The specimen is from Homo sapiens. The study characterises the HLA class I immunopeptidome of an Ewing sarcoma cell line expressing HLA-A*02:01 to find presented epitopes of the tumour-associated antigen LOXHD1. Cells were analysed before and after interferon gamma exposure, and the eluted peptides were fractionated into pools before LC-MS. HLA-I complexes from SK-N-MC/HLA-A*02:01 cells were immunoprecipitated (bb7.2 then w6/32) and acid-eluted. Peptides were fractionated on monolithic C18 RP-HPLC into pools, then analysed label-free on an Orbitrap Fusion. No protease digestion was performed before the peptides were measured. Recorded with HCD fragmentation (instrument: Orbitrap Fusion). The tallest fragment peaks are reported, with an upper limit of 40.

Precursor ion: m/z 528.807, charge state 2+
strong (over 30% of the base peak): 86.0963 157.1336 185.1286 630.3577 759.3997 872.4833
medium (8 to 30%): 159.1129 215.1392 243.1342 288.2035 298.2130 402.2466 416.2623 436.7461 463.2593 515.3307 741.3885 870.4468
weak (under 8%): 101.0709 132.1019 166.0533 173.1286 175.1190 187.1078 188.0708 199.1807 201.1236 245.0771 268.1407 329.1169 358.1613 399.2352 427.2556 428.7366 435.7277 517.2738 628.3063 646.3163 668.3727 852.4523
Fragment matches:
ion	m/z
y1	132.10
y2	288.20
y3	416.26
y4	515.33
y5	630.36
y6	759.40
y7	872.48
y7++	436.75
b2	185.13
b3	298.21
b4	427.26
b8++	463.26
y3-NH3	399.24
y6-H2O	741.39
a2	157.13
internal-IE-CO	215.14
internal-IE	243.13
internal-ED	245.08
internal-IED	358.16
imm(L/I)	86.10
imm(Q)	101.07
Assignment: AIIEDVQRL (confidence 99%)
Calculated monoisotopic mass: 1055.5975 Da
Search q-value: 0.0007
Source protein: Arf-GAP with SH3 domain, ANK repeat and PH domain-containing protein 1 (ASAP1, Q9ULH1)
Location: 440-448